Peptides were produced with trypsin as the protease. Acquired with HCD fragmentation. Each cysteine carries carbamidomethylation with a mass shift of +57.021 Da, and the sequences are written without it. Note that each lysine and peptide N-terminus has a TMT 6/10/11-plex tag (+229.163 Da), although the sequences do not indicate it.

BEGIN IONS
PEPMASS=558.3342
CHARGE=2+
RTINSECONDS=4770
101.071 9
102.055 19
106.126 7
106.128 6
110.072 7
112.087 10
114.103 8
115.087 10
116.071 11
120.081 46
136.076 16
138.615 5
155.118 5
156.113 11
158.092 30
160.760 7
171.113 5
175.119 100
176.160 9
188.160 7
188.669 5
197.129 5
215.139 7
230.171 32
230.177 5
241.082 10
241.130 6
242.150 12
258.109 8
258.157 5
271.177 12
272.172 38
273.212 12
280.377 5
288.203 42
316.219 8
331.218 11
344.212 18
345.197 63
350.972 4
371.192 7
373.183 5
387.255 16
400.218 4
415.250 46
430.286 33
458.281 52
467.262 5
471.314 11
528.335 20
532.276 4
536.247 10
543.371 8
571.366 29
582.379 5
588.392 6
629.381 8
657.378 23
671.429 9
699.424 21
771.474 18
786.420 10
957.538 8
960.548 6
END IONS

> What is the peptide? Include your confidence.
* DILQELR (prob. 0.98)

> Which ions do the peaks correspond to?
101.071 (Imm-Q), 102.055 (Imm-E), 112.087 (Imm-R-NH3), 158.092 (y1-NH3), 175.119 (y1), 230.171 (tag ion), 242.150 (int(LQ)), 258.109 (int(QE)), 271.177 (y2-NH3), 288.203 (y2), 345.197 (b1), 371.192 (int(LQE)), 400.218 (y3-NH3), 430.286 (a2), 458.281 (b2), 543.371 (a3), 571.366 (b3), 671.429 (a4), 699.424 (b4), 771.474 (y6)